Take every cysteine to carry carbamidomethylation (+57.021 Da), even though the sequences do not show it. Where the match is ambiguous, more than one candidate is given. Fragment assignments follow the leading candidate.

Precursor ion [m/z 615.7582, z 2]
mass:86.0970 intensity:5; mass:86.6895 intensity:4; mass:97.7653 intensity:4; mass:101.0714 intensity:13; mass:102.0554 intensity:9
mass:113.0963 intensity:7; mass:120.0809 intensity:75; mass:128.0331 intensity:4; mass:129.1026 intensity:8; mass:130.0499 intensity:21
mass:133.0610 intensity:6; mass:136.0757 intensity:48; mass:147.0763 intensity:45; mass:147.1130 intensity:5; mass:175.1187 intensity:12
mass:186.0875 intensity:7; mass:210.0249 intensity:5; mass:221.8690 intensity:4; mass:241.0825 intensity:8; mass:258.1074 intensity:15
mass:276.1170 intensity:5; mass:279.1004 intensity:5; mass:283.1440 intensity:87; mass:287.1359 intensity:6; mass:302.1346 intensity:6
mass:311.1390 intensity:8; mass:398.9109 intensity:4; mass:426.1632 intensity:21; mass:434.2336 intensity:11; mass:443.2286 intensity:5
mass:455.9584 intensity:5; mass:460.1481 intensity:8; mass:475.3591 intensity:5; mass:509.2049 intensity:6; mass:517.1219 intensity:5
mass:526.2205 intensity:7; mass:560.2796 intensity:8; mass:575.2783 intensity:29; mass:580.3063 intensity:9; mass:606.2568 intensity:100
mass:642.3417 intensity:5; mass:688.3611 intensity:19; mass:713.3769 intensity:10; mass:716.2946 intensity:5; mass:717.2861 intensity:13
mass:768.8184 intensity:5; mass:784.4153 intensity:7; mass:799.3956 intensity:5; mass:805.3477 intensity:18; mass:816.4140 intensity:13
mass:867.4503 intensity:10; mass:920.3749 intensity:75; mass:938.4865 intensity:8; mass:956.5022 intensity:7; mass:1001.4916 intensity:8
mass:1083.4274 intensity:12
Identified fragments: 147.1130: y1+, 509.2049: y4+, 606.2568: y5+, 805.3477: y7+, 920.3749: y8+, 1083.4274: y9+, 311.1390: b2+, 426.1632: b3+, 129.1026: y1-H2O+, 716.2946: y6-H2O+, 717.2861: y6-NH3+, 283.1440: a2+, 460.1481: int. PCSD, 101.0714: imm Q, 120.0809: imm F, 136.0757: imm Y
Peptide matches: {"FYDAQPCSDK": "99%"}
Modifications: only the fixed ones; Molecular formula: C53H75N13O19S; Precursor error: -0.4 ppm; Share of listed intensity explained: 58%; Bond coverage: 6 of 9; Measured neutral mass: 1229.502 Da; Order taken from the database: A4-Q5, C7-D9

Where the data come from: Tagged SARS-CoV-2 proteins expressed in human cells, affinity purified with interacting host proteins, digested and analysed by LC-MS/MS on a Q Exactive Plus; results processed with MaxQuant. The protease used was trypsin. MS used: Q Exactive Plus.